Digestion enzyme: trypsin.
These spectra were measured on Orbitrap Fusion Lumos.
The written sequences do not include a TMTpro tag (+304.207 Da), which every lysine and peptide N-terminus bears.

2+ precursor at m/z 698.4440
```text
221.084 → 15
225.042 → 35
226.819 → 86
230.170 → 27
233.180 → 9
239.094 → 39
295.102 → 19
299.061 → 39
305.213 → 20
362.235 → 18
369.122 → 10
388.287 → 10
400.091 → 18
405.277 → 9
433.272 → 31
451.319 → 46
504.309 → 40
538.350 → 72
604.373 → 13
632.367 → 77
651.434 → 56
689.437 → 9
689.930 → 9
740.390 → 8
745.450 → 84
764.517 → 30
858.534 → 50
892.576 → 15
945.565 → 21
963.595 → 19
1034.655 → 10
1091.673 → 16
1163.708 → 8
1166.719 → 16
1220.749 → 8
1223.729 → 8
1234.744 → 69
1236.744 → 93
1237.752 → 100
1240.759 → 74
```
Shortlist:
#1 GAAQLLSK	0.99
PTMs: only the fixed ones
Chemical formula: C50[13C]14H112N12[15N]4O17
Error: -0.6 ppm
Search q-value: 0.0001
Precursor neutral mass: 1394.873 Da
Stretches of unproven order: none
Peak annotations:
cleaved tag: 305.213
b1: 362.235
a2: 405.277
b2: 433.272
y1: 451.319
b3: 504.309
y2: 538.350
a4: 604.373
b4: 632.367
y3: 651.434
precursor-H2O++: 689.437
precursor-NH3++: 689.930
b5: 745.450
y4: 764.517
b6: 858.534
y5: 892.576
b7: 945.565
y7: 1034.655